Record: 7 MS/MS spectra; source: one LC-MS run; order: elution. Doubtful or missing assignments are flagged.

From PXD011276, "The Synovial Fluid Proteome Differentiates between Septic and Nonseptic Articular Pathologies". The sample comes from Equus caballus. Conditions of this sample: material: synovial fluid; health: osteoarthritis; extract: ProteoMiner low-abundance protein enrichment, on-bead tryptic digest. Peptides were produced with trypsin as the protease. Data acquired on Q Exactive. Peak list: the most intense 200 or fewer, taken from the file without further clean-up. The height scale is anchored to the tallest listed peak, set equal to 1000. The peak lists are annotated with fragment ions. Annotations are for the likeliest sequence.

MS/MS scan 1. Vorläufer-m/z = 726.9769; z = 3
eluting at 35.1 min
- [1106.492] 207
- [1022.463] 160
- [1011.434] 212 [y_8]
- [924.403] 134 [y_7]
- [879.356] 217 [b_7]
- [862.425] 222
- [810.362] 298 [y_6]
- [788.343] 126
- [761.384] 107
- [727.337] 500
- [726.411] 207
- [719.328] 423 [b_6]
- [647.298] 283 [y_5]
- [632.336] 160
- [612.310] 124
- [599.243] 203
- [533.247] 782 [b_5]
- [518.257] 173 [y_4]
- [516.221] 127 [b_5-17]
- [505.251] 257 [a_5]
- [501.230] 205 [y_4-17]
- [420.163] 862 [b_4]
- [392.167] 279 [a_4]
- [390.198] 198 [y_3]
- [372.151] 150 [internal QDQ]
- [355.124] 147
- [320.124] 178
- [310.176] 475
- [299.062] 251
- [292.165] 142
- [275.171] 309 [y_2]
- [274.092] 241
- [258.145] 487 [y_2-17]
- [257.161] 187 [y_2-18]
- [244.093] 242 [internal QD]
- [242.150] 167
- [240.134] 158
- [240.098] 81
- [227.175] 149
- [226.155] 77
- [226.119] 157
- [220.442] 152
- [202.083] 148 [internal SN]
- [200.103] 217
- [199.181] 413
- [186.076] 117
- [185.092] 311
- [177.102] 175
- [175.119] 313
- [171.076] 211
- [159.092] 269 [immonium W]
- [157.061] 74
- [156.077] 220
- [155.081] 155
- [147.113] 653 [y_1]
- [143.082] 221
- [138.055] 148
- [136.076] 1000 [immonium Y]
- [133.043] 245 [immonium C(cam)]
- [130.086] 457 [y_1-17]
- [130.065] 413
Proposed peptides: {"QD[Dehydrated]GHLWC[Carbamidomethyl]STTSNYEQDQK": "75%"}

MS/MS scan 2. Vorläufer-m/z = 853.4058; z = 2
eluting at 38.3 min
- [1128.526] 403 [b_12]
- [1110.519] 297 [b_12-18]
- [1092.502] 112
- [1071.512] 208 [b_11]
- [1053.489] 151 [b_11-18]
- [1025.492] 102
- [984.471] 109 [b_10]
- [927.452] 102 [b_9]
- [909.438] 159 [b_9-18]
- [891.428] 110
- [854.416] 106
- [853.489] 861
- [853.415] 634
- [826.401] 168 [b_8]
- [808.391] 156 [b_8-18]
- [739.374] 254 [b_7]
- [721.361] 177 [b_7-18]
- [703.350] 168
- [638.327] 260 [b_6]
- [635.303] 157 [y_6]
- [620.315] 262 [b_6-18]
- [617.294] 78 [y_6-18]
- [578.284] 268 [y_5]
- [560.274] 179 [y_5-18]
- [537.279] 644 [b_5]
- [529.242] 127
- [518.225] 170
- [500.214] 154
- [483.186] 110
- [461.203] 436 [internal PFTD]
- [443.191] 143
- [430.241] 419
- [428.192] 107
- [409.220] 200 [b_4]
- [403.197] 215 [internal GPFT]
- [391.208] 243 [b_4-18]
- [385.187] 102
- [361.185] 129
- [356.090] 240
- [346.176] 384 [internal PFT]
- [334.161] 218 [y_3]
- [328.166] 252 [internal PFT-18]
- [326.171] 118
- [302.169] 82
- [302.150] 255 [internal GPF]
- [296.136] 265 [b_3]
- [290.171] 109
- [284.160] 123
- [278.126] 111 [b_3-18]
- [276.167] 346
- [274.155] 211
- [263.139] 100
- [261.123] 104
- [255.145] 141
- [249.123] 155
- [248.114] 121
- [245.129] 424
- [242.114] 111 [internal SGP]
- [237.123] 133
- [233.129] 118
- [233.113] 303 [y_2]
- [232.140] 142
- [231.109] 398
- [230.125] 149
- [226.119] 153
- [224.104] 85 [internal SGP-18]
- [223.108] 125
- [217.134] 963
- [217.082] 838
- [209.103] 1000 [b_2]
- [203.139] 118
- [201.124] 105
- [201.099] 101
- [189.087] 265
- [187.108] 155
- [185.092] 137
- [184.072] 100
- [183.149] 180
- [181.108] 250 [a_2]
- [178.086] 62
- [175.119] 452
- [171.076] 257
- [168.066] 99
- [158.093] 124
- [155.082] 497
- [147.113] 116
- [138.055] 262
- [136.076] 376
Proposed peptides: {"HASLQTTSTGSGPFTDV": "99%"}
Error: +0.9 ppm; Cleavages seen: 13 of 16; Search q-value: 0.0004; Protein: Fibronectin (FN1, Q28377); Taxon: Equus caballus

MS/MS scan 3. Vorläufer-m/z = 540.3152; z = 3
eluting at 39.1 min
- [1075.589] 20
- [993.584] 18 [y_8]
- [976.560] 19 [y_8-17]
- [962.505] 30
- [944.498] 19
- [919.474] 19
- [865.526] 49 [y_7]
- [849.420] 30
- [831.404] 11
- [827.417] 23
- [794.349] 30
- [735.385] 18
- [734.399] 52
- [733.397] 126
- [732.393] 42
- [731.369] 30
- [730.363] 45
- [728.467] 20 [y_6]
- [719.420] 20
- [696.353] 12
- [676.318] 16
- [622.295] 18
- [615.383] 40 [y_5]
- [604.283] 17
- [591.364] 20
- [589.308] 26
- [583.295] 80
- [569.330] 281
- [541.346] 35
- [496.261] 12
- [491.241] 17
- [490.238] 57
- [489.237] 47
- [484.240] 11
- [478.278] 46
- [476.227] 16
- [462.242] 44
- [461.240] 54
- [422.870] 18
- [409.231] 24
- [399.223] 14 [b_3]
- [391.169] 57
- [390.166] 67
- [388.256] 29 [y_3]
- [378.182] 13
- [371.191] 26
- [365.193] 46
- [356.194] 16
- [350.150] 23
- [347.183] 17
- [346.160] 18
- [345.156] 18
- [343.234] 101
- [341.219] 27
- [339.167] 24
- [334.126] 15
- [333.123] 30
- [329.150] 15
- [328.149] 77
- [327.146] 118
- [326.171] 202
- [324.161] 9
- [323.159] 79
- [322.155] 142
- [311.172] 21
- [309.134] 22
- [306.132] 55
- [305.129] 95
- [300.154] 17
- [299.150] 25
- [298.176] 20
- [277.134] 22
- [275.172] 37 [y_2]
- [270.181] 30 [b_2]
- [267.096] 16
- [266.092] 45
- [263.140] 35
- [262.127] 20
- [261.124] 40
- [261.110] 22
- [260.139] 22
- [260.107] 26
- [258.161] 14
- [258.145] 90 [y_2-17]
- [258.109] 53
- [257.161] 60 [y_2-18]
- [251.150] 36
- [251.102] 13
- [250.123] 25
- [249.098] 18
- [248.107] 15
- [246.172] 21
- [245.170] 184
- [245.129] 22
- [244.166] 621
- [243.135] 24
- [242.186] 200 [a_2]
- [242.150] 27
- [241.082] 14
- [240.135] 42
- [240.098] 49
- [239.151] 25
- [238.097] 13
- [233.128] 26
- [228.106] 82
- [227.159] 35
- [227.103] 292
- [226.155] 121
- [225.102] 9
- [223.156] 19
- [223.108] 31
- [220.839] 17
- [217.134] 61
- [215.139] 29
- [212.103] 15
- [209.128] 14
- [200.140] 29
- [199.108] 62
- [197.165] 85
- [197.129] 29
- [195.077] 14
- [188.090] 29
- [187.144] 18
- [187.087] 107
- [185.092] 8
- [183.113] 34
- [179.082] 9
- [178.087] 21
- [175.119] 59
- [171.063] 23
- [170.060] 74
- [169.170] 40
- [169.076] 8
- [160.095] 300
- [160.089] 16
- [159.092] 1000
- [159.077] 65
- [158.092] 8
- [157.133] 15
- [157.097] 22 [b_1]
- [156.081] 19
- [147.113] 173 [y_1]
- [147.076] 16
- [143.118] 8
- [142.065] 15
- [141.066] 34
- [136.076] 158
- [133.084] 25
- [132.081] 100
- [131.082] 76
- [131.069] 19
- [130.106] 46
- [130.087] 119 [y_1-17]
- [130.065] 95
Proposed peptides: {"[Carbamidomethyl]-VIEQVQHINLLQK": "40%"}

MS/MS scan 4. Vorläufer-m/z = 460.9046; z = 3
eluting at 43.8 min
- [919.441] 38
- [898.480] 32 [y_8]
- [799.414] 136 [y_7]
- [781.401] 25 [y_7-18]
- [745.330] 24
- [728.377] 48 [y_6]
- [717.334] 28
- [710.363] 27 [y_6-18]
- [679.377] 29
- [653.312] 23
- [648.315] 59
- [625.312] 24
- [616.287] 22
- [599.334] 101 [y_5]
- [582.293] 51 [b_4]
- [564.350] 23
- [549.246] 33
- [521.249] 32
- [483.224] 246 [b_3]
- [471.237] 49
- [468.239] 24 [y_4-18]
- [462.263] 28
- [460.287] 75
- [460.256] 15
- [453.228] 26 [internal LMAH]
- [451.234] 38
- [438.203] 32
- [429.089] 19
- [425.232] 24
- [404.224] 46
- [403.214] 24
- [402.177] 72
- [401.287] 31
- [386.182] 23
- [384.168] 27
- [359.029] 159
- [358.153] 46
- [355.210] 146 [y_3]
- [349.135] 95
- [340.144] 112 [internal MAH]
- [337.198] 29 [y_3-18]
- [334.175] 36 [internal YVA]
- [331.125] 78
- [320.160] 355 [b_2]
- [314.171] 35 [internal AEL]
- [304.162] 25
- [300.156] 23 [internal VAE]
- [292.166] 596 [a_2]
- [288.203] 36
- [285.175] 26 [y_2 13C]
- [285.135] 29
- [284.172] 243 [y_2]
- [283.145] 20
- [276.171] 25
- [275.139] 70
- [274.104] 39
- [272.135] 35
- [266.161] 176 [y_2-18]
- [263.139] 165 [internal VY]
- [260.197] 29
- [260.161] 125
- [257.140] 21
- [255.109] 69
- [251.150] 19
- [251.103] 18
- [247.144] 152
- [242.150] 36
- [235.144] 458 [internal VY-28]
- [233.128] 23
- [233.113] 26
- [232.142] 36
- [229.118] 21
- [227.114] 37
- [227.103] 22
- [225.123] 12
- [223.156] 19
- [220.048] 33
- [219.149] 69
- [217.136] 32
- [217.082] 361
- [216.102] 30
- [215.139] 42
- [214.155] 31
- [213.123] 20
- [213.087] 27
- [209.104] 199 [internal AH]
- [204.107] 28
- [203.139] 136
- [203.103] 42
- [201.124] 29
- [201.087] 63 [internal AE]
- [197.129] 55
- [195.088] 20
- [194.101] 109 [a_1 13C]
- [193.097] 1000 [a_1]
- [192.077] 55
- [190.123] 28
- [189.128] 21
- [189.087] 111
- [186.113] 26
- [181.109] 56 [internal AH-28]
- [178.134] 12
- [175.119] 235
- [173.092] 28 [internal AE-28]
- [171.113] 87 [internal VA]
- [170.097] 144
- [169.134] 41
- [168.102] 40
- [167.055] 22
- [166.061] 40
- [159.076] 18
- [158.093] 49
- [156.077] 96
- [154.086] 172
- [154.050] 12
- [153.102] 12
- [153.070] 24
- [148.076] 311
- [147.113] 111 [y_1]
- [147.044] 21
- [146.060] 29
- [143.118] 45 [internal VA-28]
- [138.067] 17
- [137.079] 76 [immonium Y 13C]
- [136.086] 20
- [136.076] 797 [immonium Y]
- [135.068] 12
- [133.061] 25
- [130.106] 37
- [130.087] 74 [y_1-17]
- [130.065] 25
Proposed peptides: {"[Carbamidomethyl]-YVYVAELMAHK": "70%"}

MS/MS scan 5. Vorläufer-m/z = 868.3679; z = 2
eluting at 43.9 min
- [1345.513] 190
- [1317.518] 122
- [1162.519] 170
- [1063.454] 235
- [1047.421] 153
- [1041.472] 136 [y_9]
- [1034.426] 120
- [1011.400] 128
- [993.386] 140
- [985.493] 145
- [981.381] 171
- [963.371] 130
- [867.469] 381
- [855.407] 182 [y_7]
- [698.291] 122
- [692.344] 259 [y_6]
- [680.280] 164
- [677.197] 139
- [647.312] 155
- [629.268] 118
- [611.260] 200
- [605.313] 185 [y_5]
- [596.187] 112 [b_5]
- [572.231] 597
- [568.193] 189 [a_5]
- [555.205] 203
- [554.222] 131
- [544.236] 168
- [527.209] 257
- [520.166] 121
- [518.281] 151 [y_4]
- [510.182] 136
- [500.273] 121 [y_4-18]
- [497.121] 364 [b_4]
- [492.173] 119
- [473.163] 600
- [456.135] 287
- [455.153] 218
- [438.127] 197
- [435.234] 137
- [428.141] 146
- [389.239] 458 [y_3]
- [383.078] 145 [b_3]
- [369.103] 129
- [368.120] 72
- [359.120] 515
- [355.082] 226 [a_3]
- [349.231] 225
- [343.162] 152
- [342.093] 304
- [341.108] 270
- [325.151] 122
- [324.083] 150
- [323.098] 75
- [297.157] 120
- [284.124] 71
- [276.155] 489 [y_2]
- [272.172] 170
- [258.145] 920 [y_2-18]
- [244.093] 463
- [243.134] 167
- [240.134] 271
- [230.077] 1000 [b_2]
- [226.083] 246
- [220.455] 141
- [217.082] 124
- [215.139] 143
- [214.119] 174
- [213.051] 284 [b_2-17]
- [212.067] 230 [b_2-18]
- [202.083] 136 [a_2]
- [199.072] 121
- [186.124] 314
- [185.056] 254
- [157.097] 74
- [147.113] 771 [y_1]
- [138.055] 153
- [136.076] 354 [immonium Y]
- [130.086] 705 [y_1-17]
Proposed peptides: {"DNENVVGEYSSELEK with an aluminium ion in place of three protons (+23.958 Da); the site is not settled": "90%"}
Protein: Fibrinogen beta chain (FGB, F6PH38); Taxon: Equus caballus

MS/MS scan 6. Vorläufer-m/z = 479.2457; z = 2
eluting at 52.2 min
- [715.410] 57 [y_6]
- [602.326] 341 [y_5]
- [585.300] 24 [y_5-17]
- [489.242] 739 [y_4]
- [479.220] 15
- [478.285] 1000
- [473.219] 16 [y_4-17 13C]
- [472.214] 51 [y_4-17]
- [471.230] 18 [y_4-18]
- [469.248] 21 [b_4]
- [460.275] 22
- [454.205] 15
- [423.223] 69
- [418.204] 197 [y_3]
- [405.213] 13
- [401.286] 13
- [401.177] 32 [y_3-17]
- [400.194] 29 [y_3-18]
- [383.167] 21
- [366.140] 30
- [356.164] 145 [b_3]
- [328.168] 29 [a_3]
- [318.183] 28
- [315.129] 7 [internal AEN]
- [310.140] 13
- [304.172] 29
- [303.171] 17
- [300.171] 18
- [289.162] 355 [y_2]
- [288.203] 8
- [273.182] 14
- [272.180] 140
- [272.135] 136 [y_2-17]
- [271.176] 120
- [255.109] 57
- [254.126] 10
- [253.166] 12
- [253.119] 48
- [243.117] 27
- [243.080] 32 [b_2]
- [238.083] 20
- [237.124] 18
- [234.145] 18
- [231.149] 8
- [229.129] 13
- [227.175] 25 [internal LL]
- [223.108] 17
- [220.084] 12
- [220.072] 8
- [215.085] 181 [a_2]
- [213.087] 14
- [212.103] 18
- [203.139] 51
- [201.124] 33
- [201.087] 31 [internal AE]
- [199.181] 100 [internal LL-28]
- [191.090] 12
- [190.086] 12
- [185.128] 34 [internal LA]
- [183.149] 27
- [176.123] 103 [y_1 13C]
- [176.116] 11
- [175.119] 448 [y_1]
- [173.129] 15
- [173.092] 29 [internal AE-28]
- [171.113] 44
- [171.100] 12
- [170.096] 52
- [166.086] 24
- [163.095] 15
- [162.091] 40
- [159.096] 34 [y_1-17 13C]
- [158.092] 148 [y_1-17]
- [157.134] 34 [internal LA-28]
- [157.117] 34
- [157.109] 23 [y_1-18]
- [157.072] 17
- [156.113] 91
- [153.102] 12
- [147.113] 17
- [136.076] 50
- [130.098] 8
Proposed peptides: {"C[Pyro-carbamidomethyl]VLLAENR": "75%"}

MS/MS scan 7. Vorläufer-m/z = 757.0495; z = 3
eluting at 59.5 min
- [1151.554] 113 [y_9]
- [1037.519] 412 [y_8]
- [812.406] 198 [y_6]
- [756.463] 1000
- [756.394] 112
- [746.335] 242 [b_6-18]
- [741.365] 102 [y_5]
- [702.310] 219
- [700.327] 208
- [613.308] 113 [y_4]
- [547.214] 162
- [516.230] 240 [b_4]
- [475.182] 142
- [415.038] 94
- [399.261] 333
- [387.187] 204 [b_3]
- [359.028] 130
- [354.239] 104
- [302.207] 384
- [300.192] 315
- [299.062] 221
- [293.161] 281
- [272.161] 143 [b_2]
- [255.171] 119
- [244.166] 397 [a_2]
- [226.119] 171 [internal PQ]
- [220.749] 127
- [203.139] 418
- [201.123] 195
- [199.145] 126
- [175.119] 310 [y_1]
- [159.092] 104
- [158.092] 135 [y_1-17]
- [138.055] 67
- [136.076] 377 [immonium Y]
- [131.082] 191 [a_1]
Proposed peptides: {"[Carbamidomethyl]-TLDEFTILQNPQAQYQFR": "75%"}